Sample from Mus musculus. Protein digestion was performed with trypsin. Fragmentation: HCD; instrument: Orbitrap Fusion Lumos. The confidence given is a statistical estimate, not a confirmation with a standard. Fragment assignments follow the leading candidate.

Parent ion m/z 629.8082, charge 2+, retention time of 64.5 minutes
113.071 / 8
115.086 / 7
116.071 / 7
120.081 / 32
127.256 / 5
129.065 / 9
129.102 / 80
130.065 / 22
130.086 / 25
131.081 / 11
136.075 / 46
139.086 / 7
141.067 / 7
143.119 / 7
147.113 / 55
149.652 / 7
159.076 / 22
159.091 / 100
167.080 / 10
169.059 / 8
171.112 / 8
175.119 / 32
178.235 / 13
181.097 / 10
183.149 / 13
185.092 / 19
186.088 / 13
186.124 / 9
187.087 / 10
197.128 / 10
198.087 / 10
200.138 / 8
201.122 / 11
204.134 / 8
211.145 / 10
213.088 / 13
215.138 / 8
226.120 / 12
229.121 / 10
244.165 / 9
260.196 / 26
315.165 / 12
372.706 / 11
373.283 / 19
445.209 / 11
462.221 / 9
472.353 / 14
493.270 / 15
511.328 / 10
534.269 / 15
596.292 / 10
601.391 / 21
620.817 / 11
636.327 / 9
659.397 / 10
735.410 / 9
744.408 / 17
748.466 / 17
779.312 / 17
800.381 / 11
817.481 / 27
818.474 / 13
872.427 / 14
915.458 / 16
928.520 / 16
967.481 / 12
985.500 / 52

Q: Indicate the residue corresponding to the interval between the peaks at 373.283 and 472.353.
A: The match is valine (V): gap 99.070, residue mass 99.068.

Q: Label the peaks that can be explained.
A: 147.113 y1 +K, 260.196 y2 +L, 373.283 y3 +I, 472.353 y4 +V, 601.391 y5 +E, 748.466 y6 +F, 915.458 y7 +S(+79.97), 159.076 b2 +AS, 129.102 y1-H2O, 130.086 y1-NH3, 817.481 y7-H3PO4, 141.067 b2-H2O, 198.087 b3-H2O, 131.081 a2, 120.081 F immonium

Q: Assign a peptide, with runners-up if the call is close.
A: ASGQS(+79.97)FEVILK (99%)

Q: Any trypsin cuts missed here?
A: None present.

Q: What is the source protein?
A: Stathmin-3 (Stmn3, O70166), residues 49 to 59.

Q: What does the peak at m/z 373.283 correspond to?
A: That peak, m/z 373.283, is y3: the last 3 residues (ILK), charge 1+.